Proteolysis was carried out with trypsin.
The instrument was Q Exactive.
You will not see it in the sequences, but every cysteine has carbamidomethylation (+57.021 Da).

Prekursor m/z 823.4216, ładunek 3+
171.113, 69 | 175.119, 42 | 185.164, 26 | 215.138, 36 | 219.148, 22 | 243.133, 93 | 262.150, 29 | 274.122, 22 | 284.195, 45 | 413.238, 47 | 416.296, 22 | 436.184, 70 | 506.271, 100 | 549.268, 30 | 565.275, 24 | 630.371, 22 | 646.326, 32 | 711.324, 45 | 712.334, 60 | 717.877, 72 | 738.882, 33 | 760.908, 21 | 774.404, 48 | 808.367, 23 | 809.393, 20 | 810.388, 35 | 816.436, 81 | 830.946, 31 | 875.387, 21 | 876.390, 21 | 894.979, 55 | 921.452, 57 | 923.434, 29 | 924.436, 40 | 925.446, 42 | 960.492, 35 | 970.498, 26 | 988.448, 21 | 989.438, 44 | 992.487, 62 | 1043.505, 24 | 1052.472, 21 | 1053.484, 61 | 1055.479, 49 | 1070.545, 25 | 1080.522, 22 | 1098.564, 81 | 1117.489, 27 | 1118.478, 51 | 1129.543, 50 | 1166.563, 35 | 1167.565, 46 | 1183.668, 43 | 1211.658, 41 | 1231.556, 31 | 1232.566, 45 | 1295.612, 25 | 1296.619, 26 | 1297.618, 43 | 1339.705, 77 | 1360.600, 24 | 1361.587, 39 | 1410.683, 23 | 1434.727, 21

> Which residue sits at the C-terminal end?
Lysine, i.e. K.

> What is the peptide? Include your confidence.
* VFNIRGEPGQIQHAIQMICEK	very high

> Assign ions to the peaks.
1098.56: b10 | 816.44: b7 | 1339.71: b12 | 436.18: y3 | 992.49: y8 | 921.45: y7 | 894.98: b16++ | 1129.54: y9 | 774.40: b14++ | 1211.66: b11 | 960.49: b17++ | 738.88: b13++ | 830.95: b15++ | 549.27: y4 | 970.50: b9 | 565.28: y9++ | 808.37: y6 | 219.15: a2 | 630.37: b5

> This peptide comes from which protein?
K Homology domain-containing protein (DPMN_166888, A0A9D4EXT1), residues 491 to 511; it is shared, with other genes numbering 1.

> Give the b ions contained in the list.
b5, b7, b9, b10, b11, b12, b13, b14, b15, b16 and b17.

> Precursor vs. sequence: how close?
That is an error of -1.4 ppm, since the calculated m/z is 823.4227.

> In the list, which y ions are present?
y3, y4, y6, y7, y8 and y9.